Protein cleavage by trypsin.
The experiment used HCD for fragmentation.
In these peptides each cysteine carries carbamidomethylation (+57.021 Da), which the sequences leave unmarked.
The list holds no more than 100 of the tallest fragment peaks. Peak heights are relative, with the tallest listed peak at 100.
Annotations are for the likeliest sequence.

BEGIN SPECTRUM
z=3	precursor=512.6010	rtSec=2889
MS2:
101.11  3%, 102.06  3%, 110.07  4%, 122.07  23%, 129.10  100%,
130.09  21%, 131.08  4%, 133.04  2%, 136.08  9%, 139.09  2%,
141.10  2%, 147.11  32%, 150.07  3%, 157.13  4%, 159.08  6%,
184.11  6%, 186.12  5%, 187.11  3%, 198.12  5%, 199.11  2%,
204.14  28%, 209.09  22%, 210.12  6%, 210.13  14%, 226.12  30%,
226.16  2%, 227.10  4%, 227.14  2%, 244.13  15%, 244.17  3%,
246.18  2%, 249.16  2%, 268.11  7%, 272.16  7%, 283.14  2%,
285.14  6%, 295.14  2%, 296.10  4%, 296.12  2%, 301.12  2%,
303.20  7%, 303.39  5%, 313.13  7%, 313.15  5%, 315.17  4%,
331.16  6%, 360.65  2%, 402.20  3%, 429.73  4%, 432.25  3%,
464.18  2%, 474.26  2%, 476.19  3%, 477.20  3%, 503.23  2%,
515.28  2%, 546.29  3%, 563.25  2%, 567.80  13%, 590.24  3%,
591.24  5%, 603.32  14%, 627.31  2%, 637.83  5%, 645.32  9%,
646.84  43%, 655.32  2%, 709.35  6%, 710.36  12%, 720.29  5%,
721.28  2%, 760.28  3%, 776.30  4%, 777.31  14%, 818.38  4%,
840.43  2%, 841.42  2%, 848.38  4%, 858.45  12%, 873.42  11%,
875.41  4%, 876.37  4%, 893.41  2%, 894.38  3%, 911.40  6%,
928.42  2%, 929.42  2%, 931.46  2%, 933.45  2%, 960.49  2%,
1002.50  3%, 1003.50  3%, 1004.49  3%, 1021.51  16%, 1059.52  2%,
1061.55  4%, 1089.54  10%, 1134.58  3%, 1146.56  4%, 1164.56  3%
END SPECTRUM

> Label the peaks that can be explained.
147.11 → y1 +K
204.14 → y2 +G
645.32 → y7
858.45 → y9 +GR
429.73 → y9++
1021.51 → y10 +Y
567.80 → y11++ +L
603.32 → y12++ +A
646.84 → y13++ +S
474.26 → y14+++ +K
244.13 → b2 +DK
331.16 → b3 +S
402.20 → b4 +A
515.28 → b5 +L
129.10 → y1-H2O
130.09 → y1-NH3
186.12 → y2-H2O
187.11 → y2-NH3
315.17 → y3-H2O
627.31 → y7-H2O
840.43 → y9-H2O
841.42 → y9-NH3
1003.50 → y10-H2O
1004.49 → y10-NH3
637.83 → y13-H2O++
226.12 → b2-H2O
227.10 → b2-NH3
313.15 → b3-H2O
131.08 → internal SA-CO
159.08 → internal SA
272.16 → internal SAL
101.11 → imm(K)
102.06 → imm(E)
136.08 → imm(Y)

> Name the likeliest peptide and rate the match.
DKSALYGRPAGSEGK 99%